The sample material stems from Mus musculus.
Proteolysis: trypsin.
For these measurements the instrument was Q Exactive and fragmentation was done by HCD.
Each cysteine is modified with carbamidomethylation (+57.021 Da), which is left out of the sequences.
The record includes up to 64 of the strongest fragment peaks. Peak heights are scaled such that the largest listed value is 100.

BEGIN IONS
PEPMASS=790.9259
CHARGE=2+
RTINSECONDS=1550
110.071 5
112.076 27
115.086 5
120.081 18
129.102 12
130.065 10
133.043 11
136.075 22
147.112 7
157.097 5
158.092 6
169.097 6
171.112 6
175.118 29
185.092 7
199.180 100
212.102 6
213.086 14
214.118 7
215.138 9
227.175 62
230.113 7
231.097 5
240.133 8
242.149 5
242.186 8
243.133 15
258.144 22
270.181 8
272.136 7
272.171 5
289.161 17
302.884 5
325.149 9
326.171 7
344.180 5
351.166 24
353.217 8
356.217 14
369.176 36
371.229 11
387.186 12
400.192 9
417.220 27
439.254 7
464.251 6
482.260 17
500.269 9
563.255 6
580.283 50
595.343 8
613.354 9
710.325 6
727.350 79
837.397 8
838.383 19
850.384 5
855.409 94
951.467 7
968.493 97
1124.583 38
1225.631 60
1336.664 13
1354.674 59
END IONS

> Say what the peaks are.
y1 at 175.118 | y2 at 289.161 | y3 at 417.220 | y4 at 580.283 | y5 at 727.350 | y6 at 855.409 | y7 at 968.493 | y8 at 1124.583 | y9 at 1225.631 | y10 at 1354.674 | b2 at 227.175 | b3 at 356.217 | b5 at 613.354 | y1-NH3 at 158.092 | y2-NH3 at 272.136 | y3-NH3 at 400.192 | y4-NH3 at 563.255 | y5-NH3 at 710.325 | y6-NH3 at 838.383 | y7-NH3 at 951.467 | y10-H2O at 1336.664 | b4-H2O at 439.254 | b5-H2O at 595.343 | a2 at 199.180 | ET-H2O internal at 213.086 | LE-CO internal at 215.138 | ET internal at 231.097 | TK(fo)-H2O internal at 240.133 | LQ internal at 242.149 | K(fo)L-CO internal at 242.186 | LE internal at 243.133 | TK(fo) internal at 258.144 | K(fo)L internal at 270.181 | LET-H2O internal at 326.171 | LET internal at 344.180 | TK(fo)L-H2O internal at 353.217 | ETK(fo)-H2O internal at 369.176 | TK(fo)L internal at 371.229 | ETK(fo) internal at 387.186 | LETK(fo) internal at 500.269 | imm. F at 120.081 | imm. Y at 136.075

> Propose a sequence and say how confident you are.
LLETK(fo)LQFYQNR
Certainty: 0.90
Alternatives: n/a

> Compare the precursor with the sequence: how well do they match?
We calculate m/z 790.9252, so the error is +0.9 ppm.